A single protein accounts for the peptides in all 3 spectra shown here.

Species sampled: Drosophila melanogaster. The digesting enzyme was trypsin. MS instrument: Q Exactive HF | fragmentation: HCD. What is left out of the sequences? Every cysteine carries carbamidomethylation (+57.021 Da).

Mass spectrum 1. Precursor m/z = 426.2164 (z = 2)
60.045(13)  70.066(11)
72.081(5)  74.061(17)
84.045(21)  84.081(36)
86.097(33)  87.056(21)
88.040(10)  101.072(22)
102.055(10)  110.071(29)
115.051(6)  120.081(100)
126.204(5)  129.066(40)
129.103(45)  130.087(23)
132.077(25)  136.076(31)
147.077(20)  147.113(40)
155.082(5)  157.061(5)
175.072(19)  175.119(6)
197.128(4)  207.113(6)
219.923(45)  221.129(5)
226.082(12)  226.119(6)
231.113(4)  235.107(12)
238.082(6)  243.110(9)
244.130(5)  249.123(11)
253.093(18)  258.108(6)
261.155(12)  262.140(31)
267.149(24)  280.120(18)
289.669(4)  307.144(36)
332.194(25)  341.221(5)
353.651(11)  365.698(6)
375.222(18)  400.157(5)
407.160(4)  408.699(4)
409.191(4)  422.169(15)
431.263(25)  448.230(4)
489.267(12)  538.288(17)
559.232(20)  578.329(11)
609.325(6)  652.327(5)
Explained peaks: {"y1+ +K": 147.113, "y2+ +D": 262.140, "y3+ +I": 375.222, "y4+ +Y": 538.288, "y5+ +A": 609.325, "b2+ +NQ": 243.110, "y1-H2O+": 129.103, "y1-NH3+": 130.087, "y2-H2O+": 244.130, "b2-NH3+": 226.082, "a1+": 87.056, "imm. Q-NH3": 84.045, "imm. K-NH3": 84.081, "imm. L/I": 86.097, "imm. D": 88.040, "imm. Q": 101.072, "imm. Y": 136.076}
Possible sequences:
1) NQAYIDK (prob. 0.99)

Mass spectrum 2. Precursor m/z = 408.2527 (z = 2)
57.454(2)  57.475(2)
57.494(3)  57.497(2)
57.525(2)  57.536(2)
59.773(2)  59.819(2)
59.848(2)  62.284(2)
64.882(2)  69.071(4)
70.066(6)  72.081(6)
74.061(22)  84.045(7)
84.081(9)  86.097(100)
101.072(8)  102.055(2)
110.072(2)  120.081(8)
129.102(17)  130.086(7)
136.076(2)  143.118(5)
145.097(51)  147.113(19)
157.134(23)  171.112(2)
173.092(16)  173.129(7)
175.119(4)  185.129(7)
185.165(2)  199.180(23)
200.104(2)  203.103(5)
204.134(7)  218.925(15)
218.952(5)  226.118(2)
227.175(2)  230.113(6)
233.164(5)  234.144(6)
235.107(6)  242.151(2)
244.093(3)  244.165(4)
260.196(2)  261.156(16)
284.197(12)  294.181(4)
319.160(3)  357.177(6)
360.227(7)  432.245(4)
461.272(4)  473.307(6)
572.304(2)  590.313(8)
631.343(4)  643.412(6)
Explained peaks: {"y1+ +K": 147.113, "y2+ +N": 261.156, "y3+ +V": 360.227, "y4+ +L": 473.307, "y6+ +GI": 643.412, "b2+ +TA": 173.092, "b3+ +G": 230.113, "y1-H2O+": 129.102, "y1-NH3+": 130.086, "a1+": 74.061, "a2+": 145.097, "internal-GI-CO": 143.118, "internal-GI": 171.112, "internal-IL-CO": 199.180, "internal-IL": 227.175, "internal-AGI": 242.151, "internal-GIL": 284.197, "imm. V": 72.081, "imm. K-NH3": 84.081, "imm. L/I": 86.097}
Possible sequences:
1) TAGILVNK (prob. 0.99)

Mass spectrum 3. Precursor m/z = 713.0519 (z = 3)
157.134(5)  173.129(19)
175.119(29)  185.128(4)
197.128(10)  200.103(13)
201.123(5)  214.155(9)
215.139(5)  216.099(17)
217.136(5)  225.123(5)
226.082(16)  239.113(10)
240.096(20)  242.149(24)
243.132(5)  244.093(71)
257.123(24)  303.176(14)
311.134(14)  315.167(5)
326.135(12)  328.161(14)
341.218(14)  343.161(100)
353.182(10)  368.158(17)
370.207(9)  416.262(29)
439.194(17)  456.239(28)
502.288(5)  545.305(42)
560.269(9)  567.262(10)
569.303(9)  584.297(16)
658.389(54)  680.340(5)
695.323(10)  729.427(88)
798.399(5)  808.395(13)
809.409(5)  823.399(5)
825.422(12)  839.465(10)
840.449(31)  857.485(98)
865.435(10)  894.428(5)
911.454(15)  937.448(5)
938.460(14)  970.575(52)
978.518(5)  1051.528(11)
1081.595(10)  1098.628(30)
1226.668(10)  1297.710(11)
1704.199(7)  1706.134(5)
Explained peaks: {"y1+ +R": 175.119, "y2+ +Q": 303.176, "y3+ +L": 416.262, "y4+ +E": 545.305, "y5+ +L": 658.389, "y6+ +A": 729.427, "y7+ +Q": 857.485, "y8+ +L": 970.575, "y9+ +Q": 1098.628, "b2+ +NE": 244.093, "b3+ +V": 343.161, "b8+": 911.454, "y7-NH3+": 840.449, "y9-NH3+": 1081.595, "b2-H2O+": 226.082, "b3-NH3+": 326.135, "b7-NH3+": 823.399, "b8-NH3+": 894.428, "a2+": 216.099, "a3+": 315.167, "internal-AL-CO": 157.134, "internal-AL": 185.128, "internal-QA": 200.103, "internal-IQ-CO": 214.155, "internal-LE-CO": 215.139, "internal-LE-H2O": 225.123, "internal-IQ": 242.149, "internal-LE": 243.132, "internal-QQ": 257.123, "internal-QQA": 328.161, "internal-VIQ": 341.218, "internal-IQQ": 370.207}
Possible sequences:
1) NEVIQQQAQQLQALELQR (prob. 0.99)

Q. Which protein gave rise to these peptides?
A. Aluminum tubes, isoform G (alt, Q960Y8).

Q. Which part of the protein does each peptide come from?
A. TAGILVNK (157-164), NQAYIDK (392-398), NEVIQQQAQQLQALELQR (473-490).

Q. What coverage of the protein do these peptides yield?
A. 33 out of 874 residues (4%).